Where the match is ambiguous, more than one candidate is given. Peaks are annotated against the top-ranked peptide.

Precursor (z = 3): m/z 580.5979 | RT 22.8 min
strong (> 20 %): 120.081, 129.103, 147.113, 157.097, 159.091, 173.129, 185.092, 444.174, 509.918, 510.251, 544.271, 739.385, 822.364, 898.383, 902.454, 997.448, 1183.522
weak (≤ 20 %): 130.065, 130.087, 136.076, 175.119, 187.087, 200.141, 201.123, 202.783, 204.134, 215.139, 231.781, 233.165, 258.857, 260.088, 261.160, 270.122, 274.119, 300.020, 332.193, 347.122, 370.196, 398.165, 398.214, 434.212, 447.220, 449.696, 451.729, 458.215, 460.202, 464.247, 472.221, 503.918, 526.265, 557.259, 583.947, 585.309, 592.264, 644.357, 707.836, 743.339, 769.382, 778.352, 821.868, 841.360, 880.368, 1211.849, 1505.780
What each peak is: 129.103 -> y1-H2O | 130.087 -> y1-NH3 | 147.113 -> y1 | 157.097 -> a2 | 159.091 -> imm W | 185.092 -> b2 | 260.088 -> int(SGD) | 332.193 -> y3 | 347.122 -> int(SSGD) | 398.165 -> int(PN[Deamidated]GQ) | 444.174 -> b5 | 447.220 -> y4 | 449.696 -> y8^2 | 472.221 -> int(GDIW) | 544.271 -> y5 | 557.259 -> b6 | 592.264 -> y10^2 | 743.339 -> b7 | 778.352 -> y14^2 | 821.868 -> y15^2 | 822.364 -> y15^2 M+1 | 841.360 -> y7 | 898.383 -> y8 | 997.448 -> y9 | 1183.522 -> y10
Candidate: PSSGDIWVGC[Carbamidomethyl]HPN[Deamidated]GQK
Chance of being right: 98%
Modifications: carbamidomethylation on C10 and deamidation on N13 | Precursor error: -0.8 ppm | Intensity explained: 55% | Bond coverage: 11 of 15 | Source protein: Serum paraoxonase/arylesterase 2 (PON2, Q15165) | Residues: 274-289 | Measured neutral mass: 1738.772 Da

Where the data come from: Sample origin: Homo sapiens. Recorded for this sample: run type: fraction series; strain: MHCC97H; material: cells; health: hepatocellular carcinoma; method: Q Exactive, data-dependent LC-MS/MS; fraction: fraction 11. Fragmentation: HCD.